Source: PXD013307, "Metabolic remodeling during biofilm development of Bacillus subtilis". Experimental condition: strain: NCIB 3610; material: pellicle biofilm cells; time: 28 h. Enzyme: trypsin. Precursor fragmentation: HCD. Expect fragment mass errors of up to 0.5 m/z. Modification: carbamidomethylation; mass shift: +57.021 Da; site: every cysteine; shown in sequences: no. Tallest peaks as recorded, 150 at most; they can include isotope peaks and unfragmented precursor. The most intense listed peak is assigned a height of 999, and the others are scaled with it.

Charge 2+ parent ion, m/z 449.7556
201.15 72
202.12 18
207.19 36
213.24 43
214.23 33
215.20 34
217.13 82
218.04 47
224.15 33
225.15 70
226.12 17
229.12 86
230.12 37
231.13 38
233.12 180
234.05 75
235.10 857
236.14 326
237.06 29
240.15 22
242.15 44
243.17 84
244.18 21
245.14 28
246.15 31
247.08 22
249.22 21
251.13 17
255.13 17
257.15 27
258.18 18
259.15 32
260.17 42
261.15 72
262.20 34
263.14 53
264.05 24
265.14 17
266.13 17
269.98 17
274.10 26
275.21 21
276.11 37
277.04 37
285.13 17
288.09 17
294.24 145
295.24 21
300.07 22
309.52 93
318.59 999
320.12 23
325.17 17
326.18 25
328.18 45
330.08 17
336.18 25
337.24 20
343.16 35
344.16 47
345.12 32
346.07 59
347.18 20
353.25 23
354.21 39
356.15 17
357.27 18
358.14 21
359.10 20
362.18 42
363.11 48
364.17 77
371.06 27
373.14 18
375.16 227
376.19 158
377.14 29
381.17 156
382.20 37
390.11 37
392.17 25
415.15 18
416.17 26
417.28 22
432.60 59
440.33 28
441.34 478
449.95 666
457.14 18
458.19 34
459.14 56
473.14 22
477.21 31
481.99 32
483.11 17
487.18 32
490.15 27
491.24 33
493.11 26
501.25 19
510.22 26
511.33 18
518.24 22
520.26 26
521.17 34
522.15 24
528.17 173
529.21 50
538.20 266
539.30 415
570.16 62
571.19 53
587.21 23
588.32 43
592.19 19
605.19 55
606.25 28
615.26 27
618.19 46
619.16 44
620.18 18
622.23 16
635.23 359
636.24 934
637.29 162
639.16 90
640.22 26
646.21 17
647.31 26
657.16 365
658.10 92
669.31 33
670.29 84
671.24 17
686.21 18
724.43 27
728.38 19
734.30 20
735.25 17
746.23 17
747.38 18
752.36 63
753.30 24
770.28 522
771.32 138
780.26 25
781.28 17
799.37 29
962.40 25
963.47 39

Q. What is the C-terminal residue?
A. Lysine (K)

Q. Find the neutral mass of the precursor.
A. 897.497 Da, where the mass equals 2 times (m/z − 1.00728).

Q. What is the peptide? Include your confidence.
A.
  KLEFSFK [0.99]

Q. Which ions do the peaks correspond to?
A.
- y6, 770.28
- y5, 657.16
- y4, 528.17
- y3, 381.17
- y2 or b5-H2O++, 294.24
- y6 13C, 771.32
- y5 13C, 658.10
- y5-H2O, 639.16
- b2-NH3, 225.15
- b5, 605.19
- y4 13C, 529.21
- y3-H2O, 363.11
- b2, 242.15
- y2-H2O, 276.11
- y3 13C, 382.20
- a3, 343.16
- b2-H2O, 224.15
- b5 13C, 606.25
- b3, 371.06
- y4-H2O, 510.22
- b5-H2O, 587.21
- b4, 518.24